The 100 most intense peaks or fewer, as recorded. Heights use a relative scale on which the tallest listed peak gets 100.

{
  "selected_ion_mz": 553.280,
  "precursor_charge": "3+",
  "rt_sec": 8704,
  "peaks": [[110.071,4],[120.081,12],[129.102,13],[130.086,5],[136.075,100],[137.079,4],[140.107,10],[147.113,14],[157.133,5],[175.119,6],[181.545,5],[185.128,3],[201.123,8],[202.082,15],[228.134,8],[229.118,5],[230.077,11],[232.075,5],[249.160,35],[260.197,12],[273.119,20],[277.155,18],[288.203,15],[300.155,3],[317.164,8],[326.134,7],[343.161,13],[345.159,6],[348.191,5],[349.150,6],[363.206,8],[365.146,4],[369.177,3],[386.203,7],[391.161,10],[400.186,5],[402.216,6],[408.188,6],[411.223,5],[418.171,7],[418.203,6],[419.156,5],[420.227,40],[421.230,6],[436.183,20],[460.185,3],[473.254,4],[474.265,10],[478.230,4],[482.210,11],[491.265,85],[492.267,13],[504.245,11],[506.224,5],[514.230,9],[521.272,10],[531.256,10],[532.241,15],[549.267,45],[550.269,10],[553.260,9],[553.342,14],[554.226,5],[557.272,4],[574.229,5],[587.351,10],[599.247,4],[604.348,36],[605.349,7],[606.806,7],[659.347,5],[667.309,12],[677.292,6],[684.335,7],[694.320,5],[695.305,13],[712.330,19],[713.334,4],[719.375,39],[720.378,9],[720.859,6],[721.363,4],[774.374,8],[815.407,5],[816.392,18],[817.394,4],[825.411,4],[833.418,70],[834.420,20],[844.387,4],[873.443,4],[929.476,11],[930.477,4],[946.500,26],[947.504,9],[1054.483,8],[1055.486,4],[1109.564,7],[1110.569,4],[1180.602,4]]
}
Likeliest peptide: LYSNAYLNDLAGCIK
Conf.: secure
Elemental formula: C74H116N18O23S; Calculated monoisotopic mass: 1656.8181 Da; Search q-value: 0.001; Organism: Homo sapiens; Stretches of unproven order: L1-Y2, S3-N4
Peak identities: 129.102 y_1-H2O, 130.086 y_1-NH3, 136.075 imm Y, 137.079 imm Y M+1, 147.113 y_1, 157.133 internal LA-CO, 185.128 internal LA, 201.123 internal DL-CO, 202.082 internal SN, 228.134 internal LN, 229.118 internal DL, 230.077 internal ND, 232.075 internal AGC, 249.160 a_2, 260.197 y_2, 273.119 internal SNA, 277.155 b_2, 300.155 internal DLA, 343.161 internal LND, 345.159 internal LAGC, 348.191 internal AYL, 349.150 internal NAY, 363.206 y_3, 365.146 internal YSN, 402.216 y_4-H2O, 420.227 y_4, 421.230 y_4 M+1, 436.183 internal YSNA, 478.230 b_4, 491.265 y_5, 492.267 y_5 M+1, 506.224 internal YLND, 521.272 a_5, 531.256 b_5-H2O, 532.241 b_5-NH3, 549.267 b_5, 550.269 b_5 M+1, 604.348 y_6, 605.349 y_6 M+1, 684.335 a_6, 694.320 b_6-H2O, 695.305 b_6-NH3, 712.330 b_6, 713.334 b_6 M+1, 719.375 y_7, 720.378 y_7 M+1, 815.407 y_8-H2O, 816.392 y_8-NH3, 817.394 y_8-NH3 M+1, 825.411 b_7, 833.418 y_8, 834.420 y_8 M+1, 929.476 y_9-NH3, 930.477 y_9-NH3 M+1, 946.500 y_9, 947.504 y_9 M+1, 1054.483 b_9, 1055.486 b_9 M+1, 1109.564 y_10, 1110.569 y_10 M+1, 1180.602 y_11

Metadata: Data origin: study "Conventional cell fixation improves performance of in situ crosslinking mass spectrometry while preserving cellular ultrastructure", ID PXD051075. Species listed for the study: Escherichia coli and Homo sapiens. Experimental condition: strain: A549; material: cells; treatment: no fixation; dose: 1 mM labeling reagent; time: 30 min labeling; medium: Ham's F-12K with 10% FBS. Digestion enzyme: trypsin. MS/MS on Orbitrap Eclipse, fragmentation by HCD.